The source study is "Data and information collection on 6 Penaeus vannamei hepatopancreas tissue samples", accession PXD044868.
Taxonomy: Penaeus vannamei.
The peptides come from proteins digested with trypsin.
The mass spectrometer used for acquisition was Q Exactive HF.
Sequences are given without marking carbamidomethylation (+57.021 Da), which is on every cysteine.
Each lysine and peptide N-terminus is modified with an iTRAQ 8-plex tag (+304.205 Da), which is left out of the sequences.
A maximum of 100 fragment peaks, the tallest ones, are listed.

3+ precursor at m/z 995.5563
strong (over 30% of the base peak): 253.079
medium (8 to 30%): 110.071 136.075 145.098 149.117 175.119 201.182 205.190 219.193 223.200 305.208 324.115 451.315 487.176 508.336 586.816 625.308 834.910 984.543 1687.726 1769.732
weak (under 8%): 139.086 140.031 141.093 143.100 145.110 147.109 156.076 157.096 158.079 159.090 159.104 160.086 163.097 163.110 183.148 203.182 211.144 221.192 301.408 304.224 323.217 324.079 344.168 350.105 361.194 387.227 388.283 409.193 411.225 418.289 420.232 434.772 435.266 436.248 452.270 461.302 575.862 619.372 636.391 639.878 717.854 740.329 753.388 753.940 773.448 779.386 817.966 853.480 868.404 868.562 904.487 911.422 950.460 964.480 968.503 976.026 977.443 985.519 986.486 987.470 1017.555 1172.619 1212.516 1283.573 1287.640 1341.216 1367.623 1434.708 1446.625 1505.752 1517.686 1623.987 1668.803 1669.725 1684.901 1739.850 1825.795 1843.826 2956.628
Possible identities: {"MKPLAEINEAFDLMHQGK": "90%"}
PTMs: only the fixed ones | Explained intensity: 15% | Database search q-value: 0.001 | Species: Penaeus vannamei | Termini: one end was not made by the enzyme | Stretches of unproven order: P3-E6, I7-E9, F11-D12
What each peak is: 110.07 is imm. H, 305.21 is intact tag, 387.23 is y4^2, 434.77 is b2^2, 436.25 is b1, 451.32 is y1, 508.34 is y2, 619.37 is y3-NH3, 636.39 is y3, 639.88 is b6^2, 773.45 is y4, 817.97 is b9^2, 853.48 is b10^2, 904.49 is y5, 976.03 is b12-NH3^2, 984.54 is b12^2, 1017.56 is y6